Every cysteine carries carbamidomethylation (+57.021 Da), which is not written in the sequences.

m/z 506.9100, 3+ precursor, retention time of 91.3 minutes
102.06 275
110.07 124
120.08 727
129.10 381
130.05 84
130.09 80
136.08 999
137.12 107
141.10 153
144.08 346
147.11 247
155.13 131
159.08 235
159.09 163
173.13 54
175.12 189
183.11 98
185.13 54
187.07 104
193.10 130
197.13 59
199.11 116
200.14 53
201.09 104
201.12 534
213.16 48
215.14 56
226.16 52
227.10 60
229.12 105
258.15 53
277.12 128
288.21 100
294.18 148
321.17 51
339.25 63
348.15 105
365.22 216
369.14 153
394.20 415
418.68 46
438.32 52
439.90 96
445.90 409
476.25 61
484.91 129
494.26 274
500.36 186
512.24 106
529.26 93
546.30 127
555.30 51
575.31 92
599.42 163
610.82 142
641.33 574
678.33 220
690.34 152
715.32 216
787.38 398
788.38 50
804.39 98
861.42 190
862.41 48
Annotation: 102.06 [imm. E], 120.08 [imm. F], 129.10 [y1-H2O], 130.09 [y1-NH3], 136.08 [imm. Y], 147.11 [y1], 183.11 [y3^2], 200.14 [b2], 294.18 [y2], 321.17 [y5^2], 348.15 [internal-FEA], 365.22 [y3], 476.25 [y4-H2O], 494.26 [y4], 512.24 [b5-NH3], 529.26 [b5], 641.33 [y5], 715.32 [b7], 804.39 [y6], 861.42 [y7]
Interpretation: AKAEEEGYFEAFK
Reliability: 99%
Modified residues: none
Elemental formula: C70H99N15O23
Calculated mass: 1517.7038 Da
Backbone bonds with an ion: 9 of 12
Protein's organism: Homo sapiens
Observed mass: 1517.708 Da

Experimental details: The sample material stems from Homo sapiens. The sample: material: prostate tissue, FFPE radical prostatectomy; extract: whole cell protein extract, FASP digest; method: super-SILAC spike-in, SAX fractionation, Q Exactive. The protein sample was treated with trypsin for digestion. Precursors were fragmented using HCD.